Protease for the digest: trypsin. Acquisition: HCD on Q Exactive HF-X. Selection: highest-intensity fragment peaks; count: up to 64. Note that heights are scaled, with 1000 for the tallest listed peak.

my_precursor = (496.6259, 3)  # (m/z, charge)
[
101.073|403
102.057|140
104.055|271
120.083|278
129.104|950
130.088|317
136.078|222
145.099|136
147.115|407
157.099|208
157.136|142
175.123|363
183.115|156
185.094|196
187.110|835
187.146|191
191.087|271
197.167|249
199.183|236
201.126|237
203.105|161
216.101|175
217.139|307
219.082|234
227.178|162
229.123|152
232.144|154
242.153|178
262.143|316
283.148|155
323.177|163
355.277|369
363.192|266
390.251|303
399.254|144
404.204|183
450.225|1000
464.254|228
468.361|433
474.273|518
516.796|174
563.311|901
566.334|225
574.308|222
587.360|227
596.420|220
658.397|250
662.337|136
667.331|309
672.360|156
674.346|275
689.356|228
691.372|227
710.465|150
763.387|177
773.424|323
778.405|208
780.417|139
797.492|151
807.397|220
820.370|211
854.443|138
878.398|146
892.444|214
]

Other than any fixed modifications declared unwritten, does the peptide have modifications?
No, none to report.

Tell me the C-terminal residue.
K (lysine).

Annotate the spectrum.
101.073: immonium Q, 129.104: y1-H2O+, 130.088: y1-NH3+, 147.115: y1+, 262.143: y2+, 355.277: b3+, 363.192: y3+, 390.251: b7-H2O++, 399.254: b7++, 450.225: y4+, 468.361: b4+, 563.311: y5+, 596.420: b5+, 674.346: y6-NH3+, 691.372: y6+, 710.465: b6+, 778.405: y7+, 797.492: b7+, 892.444: y8+

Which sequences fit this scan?
KLLLQNSQLSTDK
Confidence: 99%

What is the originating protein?
DUF1129 domain-containing protein (C122C_0778, A0A9Q3SYD5, Leuconostoc gasicomitatum), residues 21 to 33.

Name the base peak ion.
The ion y4+ accounts for m/z 450.225: the last 4 residues (STDK), charge 1+.

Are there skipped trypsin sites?
1 missed: after K1.